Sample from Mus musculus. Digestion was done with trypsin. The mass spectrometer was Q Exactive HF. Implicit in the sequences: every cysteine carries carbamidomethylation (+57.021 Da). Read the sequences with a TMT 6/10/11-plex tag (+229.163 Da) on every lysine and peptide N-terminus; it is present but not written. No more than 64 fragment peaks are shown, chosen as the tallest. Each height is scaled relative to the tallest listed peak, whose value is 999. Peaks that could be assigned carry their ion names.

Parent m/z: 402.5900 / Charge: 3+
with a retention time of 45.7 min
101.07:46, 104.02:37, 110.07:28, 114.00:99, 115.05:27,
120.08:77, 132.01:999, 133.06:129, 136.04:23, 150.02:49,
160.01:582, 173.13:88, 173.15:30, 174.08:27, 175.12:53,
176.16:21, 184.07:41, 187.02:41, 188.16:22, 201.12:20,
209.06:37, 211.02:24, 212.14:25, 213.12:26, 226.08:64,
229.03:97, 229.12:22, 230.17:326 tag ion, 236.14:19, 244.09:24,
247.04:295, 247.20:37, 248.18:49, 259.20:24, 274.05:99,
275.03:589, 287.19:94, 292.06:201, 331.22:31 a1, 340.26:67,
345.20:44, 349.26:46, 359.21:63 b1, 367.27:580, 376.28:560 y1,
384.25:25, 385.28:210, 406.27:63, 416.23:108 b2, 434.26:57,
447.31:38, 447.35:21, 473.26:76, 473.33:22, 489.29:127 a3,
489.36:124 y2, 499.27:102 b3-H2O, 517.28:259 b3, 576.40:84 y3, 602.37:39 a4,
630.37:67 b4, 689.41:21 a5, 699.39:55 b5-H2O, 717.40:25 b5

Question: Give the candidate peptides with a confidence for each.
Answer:
- EGTLSIK (98%)

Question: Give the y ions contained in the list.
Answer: y1, y2 and y3.

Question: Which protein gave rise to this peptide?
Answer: Titin (Ttn, A2ASS6), residues 21854 to 21860.

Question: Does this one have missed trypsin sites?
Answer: No.

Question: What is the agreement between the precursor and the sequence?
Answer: The deviation from the calculated m/z of 402.5884 is +4.0 ppm.